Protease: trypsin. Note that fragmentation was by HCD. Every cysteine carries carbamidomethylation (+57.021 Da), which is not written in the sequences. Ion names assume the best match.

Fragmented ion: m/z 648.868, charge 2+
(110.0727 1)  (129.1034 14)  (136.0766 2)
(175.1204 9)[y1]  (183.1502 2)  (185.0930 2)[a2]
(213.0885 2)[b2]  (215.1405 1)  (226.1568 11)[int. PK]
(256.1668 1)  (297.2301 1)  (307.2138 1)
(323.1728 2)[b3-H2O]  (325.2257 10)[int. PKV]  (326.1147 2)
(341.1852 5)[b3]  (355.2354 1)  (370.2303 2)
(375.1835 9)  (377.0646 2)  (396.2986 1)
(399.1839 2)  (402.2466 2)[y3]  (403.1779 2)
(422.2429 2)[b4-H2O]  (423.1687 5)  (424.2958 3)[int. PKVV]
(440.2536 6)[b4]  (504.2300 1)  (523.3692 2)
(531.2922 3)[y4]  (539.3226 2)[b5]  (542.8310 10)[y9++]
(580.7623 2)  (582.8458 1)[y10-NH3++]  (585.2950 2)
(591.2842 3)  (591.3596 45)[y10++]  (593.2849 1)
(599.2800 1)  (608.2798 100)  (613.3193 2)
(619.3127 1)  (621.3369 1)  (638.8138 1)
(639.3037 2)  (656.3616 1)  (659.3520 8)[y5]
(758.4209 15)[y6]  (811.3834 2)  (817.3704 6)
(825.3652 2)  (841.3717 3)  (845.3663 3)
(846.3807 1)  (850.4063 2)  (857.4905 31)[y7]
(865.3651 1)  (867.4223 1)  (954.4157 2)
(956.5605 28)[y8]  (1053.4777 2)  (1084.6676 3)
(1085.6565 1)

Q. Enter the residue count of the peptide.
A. It has 11 residues.

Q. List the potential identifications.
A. DPKVVVQENLR
Confidence in the match: 0.99
Lower-ranked matches: none

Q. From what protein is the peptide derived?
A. Purine nucleoside phosphorylase LACC1 (LACC1, Q8IV20), residues 220 to 230.

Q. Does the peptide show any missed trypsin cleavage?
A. Total missed: 1 (after K3).